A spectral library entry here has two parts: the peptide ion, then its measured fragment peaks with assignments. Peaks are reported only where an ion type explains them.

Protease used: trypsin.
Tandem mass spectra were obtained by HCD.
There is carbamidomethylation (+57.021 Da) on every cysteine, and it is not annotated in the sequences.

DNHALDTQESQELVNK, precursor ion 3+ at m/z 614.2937
199.0718, 0.185 [int(DT-H2O)]
216.0975, 0.216 [int(SQ)]
217.0818, 0.183 [int(DT)]
244.1286, 0.465 [y2-NH3]
258.1082, 0.205 [int(QE)]
261.1558, 0.837 [y2]
350.1118, 0.156 [b3-NH3]
360.2245, 0.478 [y3]
367.1358, 0.447 [b3]
375.1655, 0.223 [b7-H2O++]
384.1718, 0.251 [b7++]
421.1468, 0.209 [b4-NH3]
438.1712, 0.741 [b4]
534.2324, 0.265 [b5-NH3]
551.2598, 0.635 [b5]
602.3510, 0.347 [y5]
666.2855, 1.000 [b6]
713.3862, 0.226 [y6-NH3]
749.3184, 0.312 [b7-H2O]
767.3282, 0.192 [b7]
817.4424, 0.454 [y7]
895.4002, 0.207 [b8]
Confidence: confident

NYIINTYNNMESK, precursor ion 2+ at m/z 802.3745
250.1183, 1.000 [a2]
278.1128, 0.628 [b2]
391.1972, 0.548 [b3]
722.3069, 0.104 [y6]
885.3653, 0.191 [y7]
986.4405, 0.146 [y8]
1100.4718, 0.225 [y9]
1213.5594, 0.237 [y10]
1326.6615, 0.167 [y11]
Confidence: confident

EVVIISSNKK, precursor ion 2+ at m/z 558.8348
129.1020, 1.000 [y1-H2O]
130.0860, 0.441 [y1-NH3]
147.1127, 0.645 [y1]
185.1648, 0.090 [int(VI-CO)]
201.1234, 0.754 [a2]
211.1072, 0.129 [b2-H2O]
213.1614, 0.078 [int(VI)]
229.1187, 0.539 [b2]
310.1747, 0.101 [b3-H2O]
328.1886, 0.169 [b3]
444.7807, 0.092 [y8++]
476.2840, 0.087 [y4]
563.3134, 0.342 [y5]
676.4009, 0.497 [y6]
789.4825, 0.444 [y7]
888.5502, 0.309 [y8]
Confidence: confident

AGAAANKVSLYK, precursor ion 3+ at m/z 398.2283
129.0657, 0.732 [b2]
129.1022, 1.000 [y1-H2O]
130.0860, 0.440 [y1-NH3]
136.0758, 0.684 [Y immonium]
143.0823, 0.209 [int(AA)]
147.1127, 0.680 [y1]
200.1038, 0.313 [b3]
243.1455, 0.159 [a4]
271.1413, 0.120 [b4]
310.1753, 0.358 [y2]
426.2497, 0.136 [y7++]
453.2600, 0.115 [y8-NH3++]
461.7686, 0.112 [y8++]
497.2920, 0.309 [y9++]
510.2949, 0.289 [y4]
561.3274, 0.173 [y11++]
609.3675, 0.249 [y5]
737.4660, 0.146 [y6]
922.5351, 0.149 [y8]
Confidence: confident